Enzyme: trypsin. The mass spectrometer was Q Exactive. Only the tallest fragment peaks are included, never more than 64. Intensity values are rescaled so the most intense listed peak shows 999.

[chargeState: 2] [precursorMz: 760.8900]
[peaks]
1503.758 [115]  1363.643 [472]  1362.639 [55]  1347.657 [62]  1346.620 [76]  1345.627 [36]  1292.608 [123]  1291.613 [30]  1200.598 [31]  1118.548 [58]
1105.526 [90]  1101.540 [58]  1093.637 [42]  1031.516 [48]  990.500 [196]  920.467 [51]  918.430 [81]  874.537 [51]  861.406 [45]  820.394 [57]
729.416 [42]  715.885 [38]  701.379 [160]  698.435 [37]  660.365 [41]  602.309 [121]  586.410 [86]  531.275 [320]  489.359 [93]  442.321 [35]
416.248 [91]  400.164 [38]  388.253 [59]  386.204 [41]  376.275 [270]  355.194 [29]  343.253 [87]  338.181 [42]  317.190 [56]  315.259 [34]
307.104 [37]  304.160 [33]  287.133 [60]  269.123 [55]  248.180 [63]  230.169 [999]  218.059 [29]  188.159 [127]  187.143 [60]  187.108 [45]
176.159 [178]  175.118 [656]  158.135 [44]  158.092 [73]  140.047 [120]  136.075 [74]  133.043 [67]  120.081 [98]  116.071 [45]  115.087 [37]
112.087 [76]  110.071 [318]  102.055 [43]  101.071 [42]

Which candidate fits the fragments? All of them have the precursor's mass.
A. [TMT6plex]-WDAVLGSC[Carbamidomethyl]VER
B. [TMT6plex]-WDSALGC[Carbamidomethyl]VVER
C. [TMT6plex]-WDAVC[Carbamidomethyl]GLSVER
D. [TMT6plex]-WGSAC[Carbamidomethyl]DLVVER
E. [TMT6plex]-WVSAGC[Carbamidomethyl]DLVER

Chosen: C ([TMT6plex]-WDAVC[Carbamidomethyl]GLSVER).

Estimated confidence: 99%
Labelled peaks:
102.055,imm(E)
112.087,imm(R-NH3)
133.043,imm(C(cam))
158.092,y1-NH3
175.118,y1
230.169,cleaved tag
287.133,y2-NH3
304.160,y2
386.204,y3-NH3
388.253,a1
416.248,b1
531.275,b2
602.309,b3
660.365,y6
701.379,b4
820.394,y7
861.406,b5
918.430,b6
990.500,y9
1031.516,b7
1105.526,y10
1118.548,b8